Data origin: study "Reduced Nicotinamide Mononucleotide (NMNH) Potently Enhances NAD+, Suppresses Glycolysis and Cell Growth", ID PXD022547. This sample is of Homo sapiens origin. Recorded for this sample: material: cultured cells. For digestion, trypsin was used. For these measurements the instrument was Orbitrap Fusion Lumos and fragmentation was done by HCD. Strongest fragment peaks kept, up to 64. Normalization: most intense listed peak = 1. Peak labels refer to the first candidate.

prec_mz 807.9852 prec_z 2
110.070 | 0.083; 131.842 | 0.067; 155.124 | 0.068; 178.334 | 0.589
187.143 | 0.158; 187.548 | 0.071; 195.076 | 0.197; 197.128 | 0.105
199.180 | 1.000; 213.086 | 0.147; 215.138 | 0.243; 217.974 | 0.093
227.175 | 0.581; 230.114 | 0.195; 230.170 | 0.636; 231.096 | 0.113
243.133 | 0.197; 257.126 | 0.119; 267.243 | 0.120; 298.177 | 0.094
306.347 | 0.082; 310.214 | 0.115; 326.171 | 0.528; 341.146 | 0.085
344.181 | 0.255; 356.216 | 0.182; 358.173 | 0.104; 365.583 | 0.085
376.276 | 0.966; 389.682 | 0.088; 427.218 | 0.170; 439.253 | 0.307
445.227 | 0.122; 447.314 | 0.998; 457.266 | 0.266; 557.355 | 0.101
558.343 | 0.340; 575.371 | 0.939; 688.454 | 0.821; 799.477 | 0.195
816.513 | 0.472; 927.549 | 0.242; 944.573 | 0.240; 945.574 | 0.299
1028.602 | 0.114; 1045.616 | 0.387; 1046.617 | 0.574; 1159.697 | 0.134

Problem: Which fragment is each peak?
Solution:
376.276 → y(1)
447.314 → y(2)
575.371 → y(3)
688.454 → y(4)
816.513 → y(5)
944.573 → y(6)
1045.616 → y(7)
227.175 → b(2)
356.216 → b(3)
457.266 → b(4)
558.343 → y(3)-NH3
927.549 → y(6)-NH3
1028.602 → y(7)-NH3
439.253 → b(4)-H2O
199.180 → a(2)
799.477 → parent-NH3++
187.143 → internal TL-CO
197.128 → internal TL-H2O
213.086 → internal ET-H2O
215.138 → internal TL
230.114 → internal TQ
231.096 → internal ET
243.133 → internal IE
257.126 → internal QQ
326.171 → internal IET-H2O
344.181 → internal IET
358.173 → internal TQQ
445.227 → internal ETLT
230.170 → whole tag

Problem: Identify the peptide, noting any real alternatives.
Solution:
1) IIETLTQQLQAK(tmt) 0.99

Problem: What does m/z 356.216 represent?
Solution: At m/z 356.216: b(3), corresponding to the first 3 residues (IIE), charge 1+.

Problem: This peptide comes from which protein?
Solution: Prefoldin subunit 2 (PFDN2, Q9UHV9), residues 100 to 111.

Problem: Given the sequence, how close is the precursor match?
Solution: Theory gives m/z 807.9850; the error is then +0.2 ppm.

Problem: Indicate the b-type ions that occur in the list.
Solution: b2, b3 and b4.